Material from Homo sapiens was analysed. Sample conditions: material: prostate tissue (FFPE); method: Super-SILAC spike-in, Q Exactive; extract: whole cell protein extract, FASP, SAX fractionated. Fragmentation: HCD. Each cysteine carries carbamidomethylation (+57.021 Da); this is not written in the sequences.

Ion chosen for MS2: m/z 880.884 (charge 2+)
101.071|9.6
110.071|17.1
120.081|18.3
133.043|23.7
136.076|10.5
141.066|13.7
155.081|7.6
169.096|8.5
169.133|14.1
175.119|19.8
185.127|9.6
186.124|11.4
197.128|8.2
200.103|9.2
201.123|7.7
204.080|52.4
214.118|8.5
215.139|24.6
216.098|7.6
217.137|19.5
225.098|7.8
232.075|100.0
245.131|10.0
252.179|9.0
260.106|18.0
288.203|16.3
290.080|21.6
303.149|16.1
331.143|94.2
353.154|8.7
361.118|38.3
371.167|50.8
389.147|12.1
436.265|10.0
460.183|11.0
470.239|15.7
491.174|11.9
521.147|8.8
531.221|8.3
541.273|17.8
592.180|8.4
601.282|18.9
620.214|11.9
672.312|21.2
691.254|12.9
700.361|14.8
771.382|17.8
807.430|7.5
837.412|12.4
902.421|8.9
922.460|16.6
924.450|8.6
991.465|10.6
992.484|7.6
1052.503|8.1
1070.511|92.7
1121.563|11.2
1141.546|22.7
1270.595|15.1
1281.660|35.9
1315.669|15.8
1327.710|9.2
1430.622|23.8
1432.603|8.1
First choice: CAVCEAPAMVMAVHSQ
Posterior probability: 99%
Formula: C71H117N21O23S4; Intensity explained: 66%; Backbone bonds with an ion: 11 of 15; Protein's organism: Homo sapiens
Peaks accounted for:
- 232.075: b2
- 331.143: b3
- 1070.511: y10
- 204.080: a2
- 371.167: y3
- 361.118: int CEA
- 1430.622: y13
- 133.043: a1
- 1141.546: y11
- 290.080: int CE
- 672.312: y6
- 601.282: int PAMVMA
- 260.106: int VC
- 541.273: y5
- 771.382: y7
- 110.071: imm. H
- 303.149: a3
- 470.239: y4
- 1270.595: y12
- 691.254: b6
- 389.147: int VCE
- 620.214: b5
- 491.174: b4
- 460.183: int AVCE
- 101.071: imm. Q
- 902.421: y8
- 353.154: y3-H2O
- 169.096: int AP
- 1052.503: y10-H2O
- 225.098: int HS
- 216.098: y2-H2O